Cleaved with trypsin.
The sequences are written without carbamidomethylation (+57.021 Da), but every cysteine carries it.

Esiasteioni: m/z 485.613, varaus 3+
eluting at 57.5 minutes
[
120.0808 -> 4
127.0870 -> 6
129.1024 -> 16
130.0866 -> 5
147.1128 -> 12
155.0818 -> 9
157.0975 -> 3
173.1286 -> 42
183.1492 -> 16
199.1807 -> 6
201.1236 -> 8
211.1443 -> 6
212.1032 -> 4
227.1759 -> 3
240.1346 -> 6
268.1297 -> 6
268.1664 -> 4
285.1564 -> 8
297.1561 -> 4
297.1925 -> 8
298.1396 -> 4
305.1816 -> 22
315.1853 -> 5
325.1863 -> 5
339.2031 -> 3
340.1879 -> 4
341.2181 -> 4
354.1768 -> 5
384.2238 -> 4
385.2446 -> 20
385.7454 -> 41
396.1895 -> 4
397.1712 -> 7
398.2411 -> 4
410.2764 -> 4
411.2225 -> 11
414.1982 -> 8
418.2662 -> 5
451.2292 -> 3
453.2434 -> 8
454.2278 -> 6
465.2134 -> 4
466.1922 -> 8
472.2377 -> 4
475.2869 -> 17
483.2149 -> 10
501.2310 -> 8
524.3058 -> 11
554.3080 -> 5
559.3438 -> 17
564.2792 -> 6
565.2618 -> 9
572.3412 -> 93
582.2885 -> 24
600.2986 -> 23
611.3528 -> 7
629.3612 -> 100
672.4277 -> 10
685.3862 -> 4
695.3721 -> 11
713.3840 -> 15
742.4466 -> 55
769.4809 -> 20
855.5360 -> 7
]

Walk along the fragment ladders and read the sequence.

The precursor appears at m/z 485.613 with charge 3+; its neutral mass is 1453.817 Da.

y series from the C-terminal end, starting value H2O + H+ (19.018):
y1 147.1128: +128.0950 = K
y3 305.1816: +158.0688 = maybe A + S, or G + T; order not shown
y4 418.2662: +113.0846 = L/I
y5 475.2869: +57.0207 = G
y6 572.3412: +97.0543 = P
y7 629.3612: +57.0200 = G
y8 742.4466: +113.0854 = L/I
y9 855.5360: +113.0894 = L/I
Step from the last y ion to MH+: 599.29 = a gap, not read here

b series | from N-terminus | start H+ (1.007):
b ion 285.1564: +284.1491 = maybe Q + R; order not shown
b ion 414.1982: +129.0418 = E
b ion 501.2310: +87.0328 = S
b ion 600.2986: +99.0676 = V
b ion 713.3840: +113.0854 = L/I

These singly charged ions give only part of the sequence: {284.1491}ESVLLGPGL{158.0688}K. Any L could be I.

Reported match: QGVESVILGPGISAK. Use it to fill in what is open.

QGV accounts for the 284.1491 gap (calc. 284.148).
SA accounts for the 158.0688 gap (calc. 158.069).
Total: 1453.814 Da calculated, 1453.817 Da from the precursor.

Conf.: 99%
Peaks accounted for:
| m/z | ion |
|---|---|
| 147.11 | y1 |
| 305.18 | y3 |
| 418.27 | y4 |
| 475.29 | y5 |
| 572.34 | y6 |
| 629.36 | y7 |
| 315.19 | y7 2+ |
| 742.45 | y8 |
| 855.54 | y9 |
| 285.16 | b3 |
| 414.20 | b4 |
| 501.23 | b5 |
| 600.30 | b6 |
| 713.38 | b7 |
| 129.10 | y1-H2O |
| 130.09 | y1-NH3 |
| 201.12 | y2-NH3 |
| 611.35 | y7-H2O |
| 268.13 | b3-NH3 |
| 396.19 | b4-H2O |
| 397.17 | b4-NH3 |
| 483.21 | b5-H2O |
| 582.29 | b6-H2O |
| 695.37 | b7-H2O |
| 685.39 | a7 |
| 127.09 | internal-GP-CO |
| 155.08 | internal-GP |
| 157.10 | internal-GV |
| 199.18 | internal-IL-CO |
| 212.10 | internal-GPG |
| 227.18 | internal-IL |
| 268.17 | internal-LGP |
| 325.19 | internal-LGPG |